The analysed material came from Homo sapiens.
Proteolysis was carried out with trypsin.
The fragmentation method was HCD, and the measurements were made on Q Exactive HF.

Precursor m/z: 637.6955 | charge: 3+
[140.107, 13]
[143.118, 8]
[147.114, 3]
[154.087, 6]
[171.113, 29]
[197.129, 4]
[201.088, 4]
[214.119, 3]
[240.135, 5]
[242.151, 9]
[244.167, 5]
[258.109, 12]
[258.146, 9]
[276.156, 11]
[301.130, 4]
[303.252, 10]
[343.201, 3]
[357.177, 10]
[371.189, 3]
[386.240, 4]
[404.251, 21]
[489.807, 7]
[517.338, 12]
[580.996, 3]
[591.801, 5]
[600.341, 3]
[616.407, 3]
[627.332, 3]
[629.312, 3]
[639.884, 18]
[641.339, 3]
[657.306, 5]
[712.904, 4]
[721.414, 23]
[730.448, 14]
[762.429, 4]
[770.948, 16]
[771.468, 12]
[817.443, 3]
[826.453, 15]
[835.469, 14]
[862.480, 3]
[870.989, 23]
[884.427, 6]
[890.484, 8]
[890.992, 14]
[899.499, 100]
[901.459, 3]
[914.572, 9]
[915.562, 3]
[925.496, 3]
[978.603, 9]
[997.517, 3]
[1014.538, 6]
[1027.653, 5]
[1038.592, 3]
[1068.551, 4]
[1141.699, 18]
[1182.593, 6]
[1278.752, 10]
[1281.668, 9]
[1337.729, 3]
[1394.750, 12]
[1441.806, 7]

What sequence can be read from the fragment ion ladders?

Taking the precursor at m/z 637.6955 with its charge of 3+, we get a neutral mass of 1910.065 Da.

y ladder, read from the C-terminal end, beginning with water plus a proton (19.018):
y1 147.114: +128.096 = K
y2 276.156: +129.042 = E
y3 404.251: +128.095 = K
y4 517.338: +113.087 = L/I
y5 616.407: +99.069 = V
y6 730.448: +114.041 = N
y(n) 914.572: +184.124 = a gap (could be A + L/I, in either order)
y(n) 1027.653: +113.081 = L/I
y(n) 1141.699: +114.046 = N
y(n) 1278.752: +137.053 = H
y(n) 1441.806: +163.054 = Y
Remaining mass between the last y ion and MH+: 469.27 = residues left unassigned

b ions read from the N-terminal end; the starting point is a proton (1.007):
b2 171.113: +170.106 = a gap (could be A + V, or G + L/I, in either order)
b3 242.151: +71.038 = A
b4 371.189: +129.038 = E
b(n) 884.427: +513.238 = residues left unassigned
b(n) 997.517: +113.090 = L/I
b(n) 1394.750: +397.233 = residues left unassigned

b 371.189 plus y 1441.806 differs from the neutral mass plus two protons by 99.08 = V

So far the sequence reads (170.106 Da)AEVYHNL(184.124 Da)NVLKEK, with masses in place of the unread parts. L = Leu or Ile.

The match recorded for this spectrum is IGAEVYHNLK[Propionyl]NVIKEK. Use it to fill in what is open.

170.106 Da is IG, whose residues add up to 170.106.
184.124 Da is K[Propionyl], whose residues add up to 184.121.
Whole peptide: calculated 1910.063 Da, measured 1910.065.

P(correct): 0.90
Matched peaks:
  143.118 a2+
  147.114 y1+
  171.113 b2+
  201.088 int(AE)
  214.119 int(NV)
  242.151 b3+
  258.109 int(GAE)
  258.146 y2-H2O+
  276.156 y2+
  301.130 int(YH)
  343.201 a4+
  357.177 int(GAEV)
  371.189 b4+
  386.240 y3-H2O+
  404.251 y3+
  517.338 y4+
  580.996 y14+++
  616.407 y5+
  639.884 y10++
  712.904 y11-NH3++
  721.414 y11++
  730.448 y6+
  762.429 y12-NH3++
  770.948 y12++
  835.469 y13++
  862.480 y14-NH3++
  870.989 y14++
  884.427 b8+
  890.484 y15-H2O++
  890.992 y15-NH3++
  899.499 y15++
  914.572 y7+
  997.517 b9+
  1027.653 y8+
  1141.699 y9+
  1278.752 y10+
  1394.750 b12+
  1441.806 y11+